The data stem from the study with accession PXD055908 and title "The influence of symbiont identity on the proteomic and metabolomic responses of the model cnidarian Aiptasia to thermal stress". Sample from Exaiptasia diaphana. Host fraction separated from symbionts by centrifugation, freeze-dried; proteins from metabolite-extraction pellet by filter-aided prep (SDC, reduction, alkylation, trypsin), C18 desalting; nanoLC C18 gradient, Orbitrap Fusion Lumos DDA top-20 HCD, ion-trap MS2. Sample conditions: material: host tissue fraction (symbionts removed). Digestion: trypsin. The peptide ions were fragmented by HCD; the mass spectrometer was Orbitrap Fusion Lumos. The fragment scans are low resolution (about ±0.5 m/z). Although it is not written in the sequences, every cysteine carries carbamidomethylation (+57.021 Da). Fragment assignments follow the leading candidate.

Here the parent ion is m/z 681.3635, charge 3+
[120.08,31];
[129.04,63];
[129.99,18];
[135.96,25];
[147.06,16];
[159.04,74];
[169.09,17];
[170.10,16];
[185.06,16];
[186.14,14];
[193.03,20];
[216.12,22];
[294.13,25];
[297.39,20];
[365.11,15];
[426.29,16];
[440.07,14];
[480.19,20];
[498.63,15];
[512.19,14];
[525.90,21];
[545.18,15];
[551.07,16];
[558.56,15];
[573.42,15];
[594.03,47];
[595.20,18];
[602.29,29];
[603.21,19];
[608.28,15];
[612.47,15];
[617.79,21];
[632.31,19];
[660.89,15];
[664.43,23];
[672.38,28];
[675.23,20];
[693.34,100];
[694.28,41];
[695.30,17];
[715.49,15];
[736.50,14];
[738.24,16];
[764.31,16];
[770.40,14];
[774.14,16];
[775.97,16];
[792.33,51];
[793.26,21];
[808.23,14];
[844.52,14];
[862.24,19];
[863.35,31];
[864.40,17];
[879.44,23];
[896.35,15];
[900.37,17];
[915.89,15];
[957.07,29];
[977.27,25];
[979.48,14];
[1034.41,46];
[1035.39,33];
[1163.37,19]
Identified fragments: 147.06 y1; 294.13 y2; 480.19 y4; 594.03 y5; 792.33 y7; 863.35 y8; 977.27 y9; 1034.41 y10; 1163.37 y11; 426.29 b4; 879.44 b8; 440.07 b8++; 129.04 y1-H2O; 693.34 b7 or y6; 120.08 imm. F; 159.04 imm. W; 595.20 y5 isotope; 793.26 y7 isotope; 864.40 y8 isotope; 1035.39 y10 isotope
Peptide call: ISKPAPVWEGNAVVNGEFK, very strong, 99%
Mods: none
Share of listed intensity explained: 46%
Backbone bonds with an ion: 10 of 18
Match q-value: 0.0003
Residues whose order the peaks leave open: I1-P4, A5-W8, G16-E17